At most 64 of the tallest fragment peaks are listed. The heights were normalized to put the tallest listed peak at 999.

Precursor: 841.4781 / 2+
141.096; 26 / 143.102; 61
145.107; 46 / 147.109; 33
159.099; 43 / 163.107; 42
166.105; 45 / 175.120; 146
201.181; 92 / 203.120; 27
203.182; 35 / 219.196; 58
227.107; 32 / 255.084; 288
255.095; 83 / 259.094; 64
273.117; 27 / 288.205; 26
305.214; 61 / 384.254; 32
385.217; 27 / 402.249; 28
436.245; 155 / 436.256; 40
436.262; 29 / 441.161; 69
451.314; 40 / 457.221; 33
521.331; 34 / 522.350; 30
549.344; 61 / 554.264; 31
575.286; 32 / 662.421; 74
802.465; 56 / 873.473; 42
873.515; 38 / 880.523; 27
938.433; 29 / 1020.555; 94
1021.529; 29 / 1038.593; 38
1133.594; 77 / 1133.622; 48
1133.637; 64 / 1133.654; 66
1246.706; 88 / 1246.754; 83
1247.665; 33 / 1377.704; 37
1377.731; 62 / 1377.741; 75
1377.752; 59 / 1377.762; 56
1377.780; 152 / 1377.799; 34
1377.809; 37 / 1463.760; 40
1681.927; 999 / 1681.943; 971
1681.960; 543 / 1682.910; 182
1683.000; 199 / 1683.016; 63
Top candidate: [iTRAQ8plex]-MILFATGLENIR
Estimated probability: 0.90
Next best: none
Modifications: an iTRAQ 8-plex tag on the N-terminus | Formula: C69[13C]7H128N19[15N]O20S | Calculated monoisotopic mass: 1680.9540 Da | Bonds covered: 9 of 11 | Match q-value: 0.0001 | Observed mass: 1680.942 Da
Fragment assignments: 175.120 [y1]; 288.205 [y2]; 402.249 [y3]; 873.473 [y8]; 1020.555 [y9]; 1133.637 [y10]; 1246.706 [y11]; 436.256 [b1]; 549.344 [b2]; 662.421 [b3]; 880.523 [b5]; 1038.593 [b7]; 385.217 [y3-NH3]; 1133.654 [b8-H2O]; 1377.741 [b10-NH3]; 1681.960 [parent]; 305.214 [whole tag]

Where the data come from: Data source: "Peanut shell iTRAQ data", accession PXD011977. The sample analysed here came from Arachis hypogaea. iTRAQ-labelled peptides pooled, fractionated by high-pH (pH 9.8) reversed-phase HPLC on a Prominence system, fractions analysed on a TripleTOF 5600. Recorded for this sample: run type: fraction series; material: shell; extract: high-pH reversed-phase peptide fraction; itraq channels: mixed treatment conditions. The protease used was trypsin. The instrument was TripleTOF 5600.